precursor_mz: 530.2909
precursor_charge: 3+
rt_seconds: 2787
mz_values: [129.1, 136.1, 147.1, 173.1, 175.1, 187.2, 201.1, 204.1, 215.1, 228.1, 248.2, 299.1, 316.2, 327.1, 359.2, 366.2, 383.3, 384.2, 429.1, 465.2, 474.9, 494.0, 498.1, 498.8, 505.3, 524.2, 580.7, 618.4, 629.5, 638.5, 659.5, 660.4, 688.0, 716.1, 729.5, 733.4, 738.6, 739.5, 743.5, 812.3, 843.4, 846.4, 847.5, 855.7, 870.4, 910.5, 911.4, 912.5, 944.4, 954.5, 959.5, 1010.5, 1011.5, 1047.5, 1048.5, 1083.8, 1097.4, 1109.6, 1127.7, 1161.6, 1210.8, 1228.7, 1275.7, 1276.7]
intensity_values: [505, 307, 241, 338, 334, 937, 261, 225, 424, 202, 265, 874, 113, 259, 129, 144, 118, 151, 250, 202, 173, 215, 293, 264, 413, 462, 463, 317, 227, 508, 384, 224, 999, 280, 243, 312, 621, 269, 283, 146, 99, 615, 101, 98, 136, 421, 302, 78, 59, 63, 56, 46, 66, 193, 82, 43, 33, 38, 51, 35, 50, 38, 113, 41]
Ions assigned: 147.1 (y1); 248.2 (y2); 505.3 (y4); 910.5 (y7); 1047.5 (y8); 580.7 (y9(2+)); 1275.7 (y10); 638.5 (y10(2+)); 688.0 (y11(2+)); 738.6 (y12(2+)); 215.1 (b2); 429.1 (b4); 129.1 (y1-H2O); 359.2 (y3-H2O); 629.5 (y10-H2O(2+)); 187.2 (a2); 729.5 (y12-H2O(2+) or y6-H2O); 136.1 (imm(Y)); 911.4 (y7 13C); 1048.5 (y8 13C); 1276.7 (y10 13C)
Hits:
  LTVDLHYLEKETK - 95%
Molecular formula: C72H117N17O23 | Precursor error: +0.0 ppm | Matched intensity: 47% | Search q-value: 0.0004 | Protein's organism: Homo sapiens | Measured neutral mass: 1587.851 Da | Order not shown by the fragments: Y7-E9, K10-E11

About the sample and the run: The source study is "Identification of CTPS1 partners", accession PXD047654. The sample was prepared from Homo sapiens. Recorded for this sample: strain: HEK293T; material: cells; extract: GFP-Trap immunoprecipitate, on-bead tryptic digest. Enzymatic digestion was performed using trypsin. For these measurements the instrument was Orbitrap Fusion and fragmentation was done by HCD. The fragment scans are low resolution (about ±0.5 m/z).